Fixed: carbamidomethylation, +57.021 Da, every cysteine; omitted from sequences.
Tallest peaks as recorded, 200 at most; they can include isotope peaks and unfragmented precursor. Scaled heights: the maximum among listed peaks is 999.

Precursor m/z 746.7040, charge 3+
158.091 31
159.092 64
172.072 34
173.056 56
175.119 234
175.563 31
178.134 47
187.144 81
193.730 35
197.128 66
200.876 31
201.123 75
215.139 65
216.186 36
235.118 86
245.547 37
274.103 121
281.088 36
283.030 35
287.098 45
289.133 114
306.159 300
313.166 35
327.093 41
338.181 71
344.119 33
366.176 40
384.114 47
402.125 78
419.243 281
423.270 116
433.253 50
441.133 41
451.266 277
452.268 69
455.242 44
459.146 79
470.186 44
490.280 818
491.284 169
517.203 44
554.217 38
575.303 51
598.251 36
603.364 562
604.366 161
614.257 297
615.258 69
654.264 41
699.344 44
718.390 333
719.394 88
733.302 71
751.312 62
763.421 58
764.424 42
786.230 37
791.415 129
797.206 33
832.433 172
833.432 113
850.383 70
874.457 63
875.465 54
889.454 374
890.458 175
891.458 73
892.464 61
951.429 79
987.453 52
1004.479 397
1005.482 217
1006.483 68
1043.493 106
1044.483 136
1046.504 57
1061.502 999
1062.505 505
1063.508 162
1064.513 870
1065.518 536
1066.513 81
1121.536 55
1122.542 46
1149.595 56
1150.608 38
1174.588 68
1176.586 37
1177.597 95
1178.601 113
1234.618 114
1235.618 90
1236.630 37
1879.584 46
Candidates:
1. ITVHPGWTGDLGN[+0.9840]GNDIAIMR - high, 99%
Modified residues: deamidation on N13
Molecular formula: C97H152N28O31S
Theoretical neutral mass: 2237.0899 Da
Explained intensity: 88%
Neutral mass: 2237.090 Da
Explained peaks: 1061.502 is y(10) | 1064.513 is b(10) | 490.280 is y(4) | 603.364 is y(5) | 1065.518 is b(10) 13C | 1062.505 is y(10) 13C | 1004.479 is y(9) | 889.454 is y(8) | 718.390 is y(6) | 306.159 is y(2) | 614.257 is int(PGWTGD) | 419.243 is y(3) | 451.266 is b(4) | 175.119 is y(1) | 1005.482 is y(9) 13C | 890.458 is y(8) 13C | 832.433 is y(7) | 491.284 is y(4) 13C | 1063.508 is y(10) 13C2 | 604.366 is y(5) 13C | 1044.483 is y(10)-NH3 | 791.415 is b(7) | 274.103 is int(TGD) | 423.270 is a(4) | 1234.618 is b(12) | 289.133 is y(2)-NH3 | 833.432 is y(7) 13C | 1178.601 is b(11) 13C | 1043.493 is y(10)-H2O | 1177.597 is b(11) | 1235.618 is b(12) 13C | 719.394 is y(6) 13C | 235.118 is int(HP) | 187.144 is a(2) | 1066.513 is b(10) 13C2 | 402.125 is int(N[+0.9840]GND) | 201.123 is int(TV) | 891.458 is y(8) 13C2 | 338.181 is int(TVH) | 452.268 is b(4) 13C | 615.258 is int(PGWTGD) 13C | 1174.588 is y(11) | 1006.483 is y(9) 13C2 | 197.128 is b(2)-H2O | 215.139 is b(2) | 159.092 is immonium W | 874.457 is b(8)-H2O | 892.464 is y(8) 13C3 | 763.421 is a(7) | 1046.504 is b(10)-H2O | 173.056 is int(GD) | 875.465 is b(8)-H2O 13C | 987.453 is y(9)-NH3 | 433.253 is b(4)-H2O | 287.098 is int(N[+0.9840]GN) | 764.424 is a(7) 13C | 1236.630 is b(12) 13C2 | 172.072 is int(GN) | 344.119 is int(GN[+0.9840]GN) | 158.091 is y(1)-NH3

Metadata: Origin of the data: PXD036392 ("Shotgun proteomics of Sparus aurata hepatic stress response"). Material from Sparus aurata was analysed. Experimental condition: material: liver; trial: net handling; time: 45 days. Proteins were proteolysed with trypsin. Run on Q Exactive.